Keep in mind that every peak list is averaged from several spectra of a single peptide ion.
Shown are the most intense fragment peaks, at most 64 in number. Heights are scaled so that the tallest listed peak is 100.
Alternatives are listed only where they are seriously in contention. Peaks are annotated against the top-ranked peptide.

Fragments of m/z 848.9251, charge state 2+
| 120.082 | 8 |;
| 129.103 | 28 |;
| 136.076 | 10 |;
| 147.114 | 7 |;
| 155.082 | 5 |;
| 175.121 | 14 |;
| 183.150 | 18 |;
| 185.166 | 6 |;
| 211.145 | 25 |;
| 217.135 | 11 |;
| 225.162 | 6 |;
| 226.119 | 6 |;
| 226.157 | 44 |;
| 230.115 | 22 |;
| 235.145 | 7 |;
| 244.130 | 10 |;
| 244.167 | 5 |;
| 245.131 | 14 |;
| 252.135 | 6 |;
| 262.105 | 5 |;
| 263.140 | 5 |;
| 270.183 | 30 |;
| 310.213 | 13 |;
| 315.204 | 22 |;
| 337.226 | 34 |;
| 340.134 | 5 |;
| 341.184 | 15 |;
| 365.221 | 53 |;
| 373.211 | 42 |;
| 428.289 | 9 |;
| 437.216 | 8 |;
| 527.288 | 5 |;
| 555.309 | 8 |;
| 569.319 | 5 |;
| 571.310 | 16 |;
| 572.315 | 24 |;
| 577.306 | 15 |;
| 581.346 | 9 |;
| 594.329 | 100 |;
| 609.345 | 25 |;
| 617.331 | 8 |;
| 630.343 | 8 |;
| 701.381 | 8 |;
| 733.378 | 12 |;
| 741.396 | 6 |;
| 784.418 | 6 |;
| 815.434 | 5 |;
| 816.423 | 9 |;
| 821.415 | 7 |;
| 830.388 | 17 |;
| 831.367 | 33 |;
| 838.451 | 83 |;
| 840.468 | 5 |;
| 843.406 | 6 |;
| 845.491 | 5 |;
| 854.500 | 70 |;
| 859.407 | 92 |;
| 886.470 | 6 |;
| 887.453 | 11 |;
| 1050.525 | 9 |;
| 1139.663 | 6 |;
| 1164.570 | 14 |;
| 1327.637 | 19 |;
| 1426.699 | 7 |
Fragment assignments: 147.11 -> y1 | 315.20 -> y3 | 428.29 -> y4 | 630.34 -> y6 | 701.38 -> y7 | 816.42 -> y8 | 887.45 -> y9 | 1050.53 -> y10 | 270.18 -> b3 | 129.10 -> a2 | 136.08 -> immonium Y
What it could be:
1. VGIVYN(+0.98)YAN(+0.98)ASDLPAK	90%
Calculated mass: 1695.8356 Da; Species: Escherichia coli

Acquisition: The sample was prepared from Escherichia coli. Peptides were fragmented with HCD.